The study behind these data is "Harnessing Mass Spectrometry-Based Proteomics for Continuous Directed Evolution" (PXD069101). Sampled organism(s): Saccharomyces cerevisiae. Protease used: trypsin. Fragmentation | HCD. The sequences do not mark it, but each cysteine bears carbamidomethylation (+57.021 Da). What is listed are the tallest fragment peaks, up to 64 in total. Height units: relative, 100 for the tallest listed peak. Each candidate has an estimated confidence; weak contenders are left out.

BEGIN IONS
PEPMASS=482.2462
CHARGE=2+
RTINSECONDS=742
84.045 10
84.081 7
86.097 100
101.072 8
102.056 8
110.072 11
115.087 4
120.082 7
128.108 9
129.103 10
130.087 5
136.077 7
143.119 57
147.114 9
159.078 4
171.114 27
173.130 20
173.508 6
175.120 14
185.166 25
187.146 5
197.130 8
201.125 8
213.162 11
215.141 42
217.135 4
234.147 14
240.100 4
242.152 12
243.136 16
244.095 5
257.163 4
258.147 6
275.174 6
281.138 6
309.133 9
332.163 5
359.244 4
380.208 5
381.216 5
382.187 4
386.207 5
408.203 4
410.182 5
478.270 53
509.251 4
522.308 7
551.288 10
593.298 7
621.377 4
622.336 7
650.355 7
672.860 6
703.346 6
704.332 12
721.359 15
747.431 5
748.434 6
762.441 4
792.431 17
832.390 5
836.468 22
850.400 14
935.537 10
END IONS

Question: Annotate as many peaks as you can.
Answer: 147.114 is y1; 234.147 is y2; 381.216 is y3; 478.270 is y4; 593.298 is y5; 721.359 is y6; 850.400 is y7; 243.136 is b2; 129.103 is y1-H2O; 130.087 is y1-NH3; 703.346 is y6-H2O; 704.332 is y6-NH3; 832.390 is y7-H2O; 215.141 is a2; 244.095 is int(QD); 332.163 is int(PFS); 84.045 is imm. E-H2O; 84.081 is imm. K-NH3; 86.097 is imm. L/I; 101.072 is imm. Q; 102.056 is imm. E; 120.082 is imm. F

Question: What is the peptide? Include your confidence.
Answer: LEQDPFSK (high)